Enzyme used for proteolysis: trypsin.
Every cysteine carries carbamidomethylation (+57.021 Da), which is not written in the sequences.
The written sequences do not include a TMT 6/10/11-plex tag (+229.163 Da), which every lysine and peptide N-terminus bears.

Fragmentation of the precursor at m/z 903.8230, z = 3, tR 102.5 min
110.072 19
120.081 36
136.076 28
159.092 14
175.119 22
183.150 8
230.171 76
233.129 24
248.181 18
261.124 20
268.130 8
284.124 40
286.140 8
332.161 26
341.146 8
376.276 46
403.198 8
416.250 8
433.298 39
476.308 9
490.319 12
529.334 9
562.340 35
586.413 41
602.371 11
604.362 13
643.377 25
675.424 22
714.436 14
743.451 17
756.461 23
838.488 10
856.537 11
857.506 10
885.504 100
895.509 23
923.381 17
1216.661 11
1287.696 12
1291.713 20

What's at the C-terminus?
Lysine, written K.

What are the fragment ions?
mz,ion
376.276,y1
433.298,y2
562.340,y3
675.424,y4
838.488,y5
895.509,y6
1291.713,y10
416.250,b1
529.334,b2
643.377,b3
756.461,b4
885.504,b5
1216.661,b8
1287.696,b9
857.506,a5
233.129,int. PY-CO
261.124,int. PY
284.124,int. PAD
286.140,int. DLG
332.161,int. PYA
403.198,int. PYAA
136.076,imm Y
159.092,imm W
230.171,cleaved tag

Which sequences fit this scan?
1. WLNLEPYAAMPADLGYIEGK, 99%